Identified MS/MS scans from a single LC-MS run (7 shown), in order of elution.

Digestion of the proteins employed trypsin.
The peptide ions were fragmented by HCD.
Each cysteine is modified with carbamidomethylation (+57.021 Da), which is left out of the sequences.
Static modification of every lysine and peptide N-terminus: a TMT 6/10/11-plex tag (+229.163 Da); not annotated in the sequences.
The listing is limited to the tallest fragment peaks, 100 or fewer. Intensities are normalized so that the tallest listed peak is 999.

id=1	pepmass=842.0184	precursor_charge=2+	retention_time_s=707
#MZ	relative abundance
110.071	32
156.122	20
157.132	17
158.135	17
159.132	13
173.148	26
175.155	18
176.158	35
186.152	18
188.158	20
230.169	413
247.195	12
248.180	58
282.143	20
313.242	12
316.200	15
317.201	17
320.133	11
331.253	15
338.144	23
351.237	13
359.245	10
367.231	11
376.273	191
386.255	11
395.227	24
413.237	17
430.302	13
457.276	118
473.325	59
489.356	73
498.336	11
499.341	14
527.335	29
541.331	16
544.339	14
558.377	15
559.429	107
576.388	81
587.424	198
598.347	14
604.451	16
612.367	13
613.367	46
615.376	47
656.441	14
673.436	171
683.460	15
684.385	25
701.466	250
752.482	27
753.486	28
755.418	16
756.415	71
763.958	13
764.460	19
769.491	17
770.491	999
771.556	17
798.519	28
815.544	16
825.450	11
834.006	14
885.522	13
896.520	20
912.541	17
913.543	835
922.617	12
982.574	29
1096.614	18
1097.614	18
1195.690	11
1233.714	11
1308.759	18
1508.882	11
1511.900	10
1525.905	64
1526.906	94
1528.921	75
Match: KNPDPPSLK, high, 99%
Backbone bonds with an ion: 8 of 8; Stretches of unproven order: none
Assigned peaks: 230.169 cleaved tag; 282.143 PPS internal; 359.245 y1-NH3; 376.273 y1; 395.227 PPSL internal; 457.276 b4(2+); 489.356 y2; 558.377 y3-H2O; 559.429 a1; 576.388 y3; 587.424 b1; 673.436 y4; 683.460 b2-H2O; 701.466 b2; 752.482 y5-H2O; 770.491 y5; 798.519 b3; 885.522 y6; 896.520 b4-NH3; 913.543 b4; 982.574 y7; 1096.614 y8; 1097.614 y8 M+1

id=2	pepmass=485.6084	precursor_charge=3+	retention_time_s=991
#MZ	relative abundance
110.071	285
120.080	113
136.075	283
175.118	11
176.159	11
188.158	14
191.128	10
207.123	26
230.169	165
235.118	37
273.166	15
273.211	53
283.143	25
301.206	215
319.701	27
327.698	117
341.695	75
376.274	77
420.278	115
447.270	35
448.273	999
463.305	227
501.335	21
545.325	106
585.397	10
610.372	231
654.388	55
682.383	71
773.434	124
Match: AFPHYFSK, high, 99%
Backbone bonds with an ion: 7 of 7; Stretches of unproven order: none
Assigned peaks: 110.071 imm(H); 120.080 imm(F); 136.075 imm(Y); 207.123 PH-CO internal; 230.169 cleaved tag; 235.118 PH internal; 273.211 a1; 301.206 b1; 341.695 b4(2+); 376.274 y1; 420.278 a2; 448.273 b2; 463.305 y2; 545.325 b3; 610.372 y3; 654.388 a4; 682.383 b4; 773.434 y4

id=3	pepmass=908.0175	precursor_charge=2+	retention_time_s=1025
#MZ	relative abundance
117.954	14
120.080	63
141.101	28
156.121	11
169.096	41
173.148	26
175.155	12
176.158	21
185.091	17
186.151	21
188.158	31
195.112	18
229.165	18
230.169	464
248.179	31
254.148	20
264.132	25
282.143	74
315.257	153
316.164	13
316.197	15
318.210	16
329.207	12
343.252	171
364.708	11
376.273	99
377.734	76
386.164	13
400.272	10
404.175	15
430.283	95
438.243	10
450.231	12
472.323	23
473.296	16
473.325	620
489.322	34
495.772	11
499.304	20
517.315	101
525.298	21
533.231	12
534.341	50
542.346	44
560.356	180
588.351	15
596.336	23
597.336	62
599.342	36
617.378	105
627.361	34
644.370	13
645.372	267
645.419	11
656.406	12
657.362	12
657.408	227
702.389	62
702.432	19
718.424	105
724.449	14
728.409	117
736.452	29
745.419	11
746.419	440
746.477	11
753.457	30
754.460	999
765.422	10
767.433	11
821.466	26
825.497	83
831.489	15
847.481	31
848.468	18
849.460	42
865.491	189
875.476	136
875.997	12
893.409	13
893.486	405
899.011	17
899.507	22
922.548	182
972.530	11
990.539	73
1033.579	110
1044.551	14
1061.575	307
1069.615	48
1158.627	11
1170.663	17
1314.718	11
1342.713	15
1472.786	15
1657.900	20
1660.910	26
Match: ISSQTFPAPPSPK, high, 99%
Backbone bonds with an ion: 12 of 12; Stretches of unproven order: none
Assigned peaks: 120.080 imm(F); 141.101 PA-CO internal; 169.096 PA internal; 185.091 PS internal; 195.112 PP internal; 230.169 cleaved tag; 264.132 PPS-H2O internal; 282.143 PPS internal; 315.257 a1; 316.164 FPA internal; 343.252 b1; 376.273 y1; 404.175 SSQT internal; 430.283 b2; 450.231 PAPPS internal; 473.325 y2; 489.322 a3; 499.304 b3-H2O; 517.315 b3; 542.346 y3-H2O; 560.356 y3; 617.378 a4; 627.361 b4-H2O; 645.372 b4; 657.408 y4; 718.424 a5; 728.409 b5-H2O; 736.452 y5-H2O; 746.419 b5; 754.460 y5; 825.497 y6; 865.491 a6; 875.476 b6-H2O; 893.486 b6; 899.011 p-H2O(2+); 899.507 p-NH3(2+); 922.548 y7; 972.530 b7-H2O; 990.539 b7; 1033.579 a8; 1044.551 b8-NH3; 1061.575 b8; 1069.615 y8; 1158.627 b9; 1170.663 y9; 1314.718 a11; 1342.713 b11; 1472.786 y12

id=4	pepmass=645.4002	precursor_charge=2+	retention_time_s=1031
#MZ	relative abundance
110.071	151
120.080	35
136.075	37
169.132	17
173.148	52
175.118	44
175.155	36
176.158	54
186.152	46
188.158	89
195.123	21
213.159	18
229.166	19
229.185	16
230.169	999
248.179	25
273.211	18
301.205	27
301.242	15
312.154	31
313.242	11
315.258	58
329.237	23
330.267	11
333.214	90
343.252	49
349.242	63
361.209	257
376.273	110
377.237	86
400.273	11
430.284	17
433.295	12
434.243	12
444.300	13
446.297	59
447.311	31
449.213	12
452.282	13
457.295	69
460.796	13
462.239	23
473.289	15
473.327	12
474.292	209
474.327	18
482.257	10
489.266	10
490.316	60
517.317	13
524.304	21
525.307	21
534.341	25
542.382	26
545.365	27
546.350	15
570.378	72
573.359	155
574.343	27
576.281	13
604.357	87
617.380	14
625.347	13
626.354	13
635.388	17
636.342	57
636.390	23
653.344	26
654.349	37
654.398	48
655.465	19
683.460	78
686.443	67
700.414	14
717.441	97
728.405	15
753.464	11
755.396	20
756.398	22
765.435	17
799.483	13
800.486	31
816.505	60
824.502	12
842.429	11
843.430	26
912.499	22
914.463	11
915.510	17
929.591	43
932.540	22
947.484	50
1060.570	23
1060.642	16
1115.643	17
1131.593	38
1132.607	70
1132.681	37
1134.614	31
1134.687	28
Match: MIVLNNK, high, 99%
Backbone bonds with an ion: 6 of 6; Stretches of unproven order: none
Assigned peaks: 230.169 cleaved tag; 333.214 a1; 361.209 b1; 376.273 y1; 446.297 a2; 473.289 y2-NH3; 474.292 b2; 490.316 y2; 545.365 a3; 573.359 b3; 604.357 y3; 636.390 p-H2O(2+); 686.443 b4; 700.414 y4-NH3; 717.441 y4; 799.483 y5-NH3; 800.486 b5; 816.505 y5; 929.591 y6

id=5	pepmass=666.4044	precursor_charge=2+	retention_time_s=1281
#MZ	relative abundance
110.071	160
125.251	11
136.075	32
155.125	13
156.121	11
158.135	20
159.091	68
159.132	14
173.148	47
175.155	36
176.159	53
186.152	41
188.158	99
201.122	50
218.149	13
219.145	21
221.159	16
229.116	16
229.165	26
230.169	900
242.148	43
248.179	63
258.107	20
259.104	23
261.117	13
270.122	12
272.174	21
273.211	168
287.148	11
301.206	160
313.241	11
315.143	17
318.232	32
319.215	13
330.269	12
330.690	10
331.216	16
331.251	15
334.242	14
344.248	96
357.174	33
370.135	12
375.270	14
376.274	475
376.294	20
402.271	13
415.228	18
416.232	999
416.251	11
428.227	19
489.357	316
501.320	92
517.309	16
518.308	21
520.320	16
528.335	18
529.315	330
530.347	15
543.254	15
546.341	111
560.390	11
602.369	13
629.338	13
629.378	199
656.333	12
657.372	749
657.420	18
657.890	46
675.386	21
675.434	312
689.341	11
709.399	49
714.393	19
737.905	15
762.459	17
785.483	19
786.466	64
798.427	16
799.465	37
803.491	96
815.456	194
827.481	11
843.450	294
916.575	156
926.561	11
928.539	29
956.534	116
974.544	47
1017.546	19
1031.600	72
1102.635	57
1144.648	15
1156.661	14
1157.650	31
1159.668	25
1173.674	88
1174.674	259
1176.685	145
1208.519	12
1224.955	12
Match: ADLQWLK, high, 99%
Backbone bonds with an ion: 6 of 6; Stretches of unproven order: none
Assigned peaks: 159.091 imm(W); 201.122 DL-CO internal; 229.116 DL internal; 230.169 cleaved tag; 242.148 LQ internal; 273.211 a1; 287.148 QW-CO internal; 301.206 b1; 315.143 QW internal; 357.174 DLQ internal; 376.274 y1; 416.232 b2; 428.227 LQW internal; 489.357 y2; 501.320 a3; 529.315 b3; 543.254 DLQW internal; 629.378 a4; 657.372 b4; 657.420 y3-H2O; 657.890 p-NH3(2+); 675.434 y3; 785.483 y4-H2O; 786.466 y4-NH3; 803.491 y4; 815.456 a5; 843.450 b5; 916.575 y5; 928.539 a6; 956.534 b6; 1031.600 y6

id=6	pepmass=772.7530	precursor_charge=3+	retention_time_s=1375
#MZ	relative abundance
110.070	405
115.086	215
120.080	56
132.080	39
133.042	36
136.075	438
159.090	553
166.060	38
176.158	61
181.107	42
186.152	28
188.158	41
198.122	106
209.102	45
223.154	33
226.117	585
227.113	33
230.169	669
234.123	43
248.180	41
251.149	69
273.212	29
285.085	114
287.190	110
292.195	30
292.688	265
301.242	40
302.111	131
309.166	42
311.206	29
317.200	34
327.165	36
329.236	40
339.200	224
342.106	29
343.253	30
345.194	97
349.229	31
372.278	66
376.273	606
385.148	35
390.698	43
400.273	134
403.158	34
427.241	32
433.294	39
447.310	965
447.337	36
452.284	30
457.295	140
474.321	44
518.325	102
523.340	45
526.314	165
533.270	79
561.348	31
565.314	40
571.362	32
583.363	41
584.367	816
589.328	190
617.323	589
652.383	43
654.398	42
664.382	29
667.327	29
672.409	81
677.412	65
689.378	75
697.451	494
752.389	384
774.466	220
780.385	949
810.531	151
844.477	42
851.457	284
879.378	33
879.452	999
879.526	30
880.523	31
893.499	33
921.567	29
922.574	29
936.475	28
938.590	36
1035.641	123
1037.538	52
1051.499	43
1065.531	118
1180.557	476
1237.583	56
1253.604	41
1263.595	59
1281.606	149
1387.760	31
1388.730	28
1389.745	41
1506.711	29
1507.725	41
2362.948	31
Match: GIGCYVWDTPQILHAK, high, 99%
Backbone bonds with an ion: 15 of 15; Stretches of unproven order: none
Assigned peaks: 110.070 imm(H); 133.042 imm(C(cam)); 136.075 imm(Y); 159.090 imm(W); 181.107 HA-CO internal; 198.122 PQ-CO internal; 209.102 HA internal; 223.154 LH-CO internal; 226.117 PQ internal; 230.169 cleaved tag; 251.149 LH internal; 287.190 b1; 292.688 y3(2+); 302.111 WD internal; 327.165 TPQ internal; 339.200 PQI internal; 349.229 y4(2+); 372.278 a2; 376.273 y1; 385.148 WDT-H2O internal; 400.273 b2; 403.158 WDT internal; 447.310 y2; 452.284 PQIL internal; 457.295 b3; 518.325 y7(2+); 584.367 y3; 589.328 a4; 617.323 b4; 697.451 y4; 752.389 a5; 780.385 b5; 810.531 y5; 851.457 a6; 879.452 b6; 921.567 y6-NH3; 922.574 y6-NH3 M+1; 938.590 y6; 1035.641 y7; 1037.538 a7; 1065.531 b7; 1180.557 b8; 1253.604 a9; 1263.595 b9-H2O; 1281.606 b9; 1506.711 b11; 1507.725 b11 M+1

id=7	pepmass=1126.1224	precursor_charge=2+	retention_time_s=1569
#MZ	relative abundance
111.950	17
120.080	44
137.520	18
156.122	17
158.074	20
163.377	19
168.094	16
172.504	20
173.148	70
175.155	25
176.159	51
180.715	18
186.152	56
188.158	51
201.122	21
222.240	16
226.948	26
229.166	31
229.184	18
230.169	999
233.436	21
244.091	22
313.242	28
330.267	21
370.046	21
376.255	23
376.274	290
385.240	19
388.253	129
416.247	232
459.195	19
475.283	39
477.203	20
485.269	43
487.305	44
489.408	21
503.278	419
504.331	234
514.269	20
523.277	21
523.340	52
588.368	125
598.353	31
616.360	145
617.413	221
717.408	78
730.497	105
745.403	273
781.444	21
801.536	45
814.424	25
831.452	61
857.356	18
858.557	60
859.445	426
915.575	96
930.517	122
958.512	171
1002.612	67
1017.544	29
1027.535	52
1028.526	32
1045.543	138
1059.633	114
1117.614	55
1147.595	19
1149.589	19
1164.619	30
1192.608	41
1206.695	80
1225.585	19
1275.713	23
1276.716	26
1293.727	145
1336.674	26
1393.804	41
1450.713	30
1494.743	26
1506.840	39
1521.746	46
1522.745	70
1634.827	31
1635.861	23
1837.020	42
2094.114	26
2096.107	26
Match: WSIENVSFGSGGALLQK, high, 99%
Backbone bonds with an ion: 16 of 16; Stretches of unproven order: none
Assigned peaks: 120.080 imm(F); 201.122 SI internal; 230.169 cleaved tag; 244.091 EN internal; 376.274 y1; 388.253 a1; 416.247 b1; 475.283 a2; 485.269 b2-H2O; 487.305 y2-NH3; 503.278 b2; 504.331 y2; 588.368 a3; 598.353 b3-H2O; 616.360 b3; 617.413 y3; 717.408 a4; 730.497 y4; 745.403 b4; 801.536 y5; 831.452 a5; 858.557 y6; 859.445 b5; 915.575 y7; 930.517 a6; 958.512 b6; 1002.612 y8; 1017.544 a7; 1027.535 b7-H2O; 1028.526 b7-NH3; 1045.543 b7; 1059.633 y9; 1117.614 p-NH3(2+); 1164.619 a8; 1192.608 b8; 1206.695 y10; 1275.713 y11-H2O; 1276.716 y11-H2O M+1; 1293.727 y11; 1336.674 b10; 1450.713 b12; 1506.840 y13; 1521.746 b13; 1522.745 b13 M+1; 1634.827 b14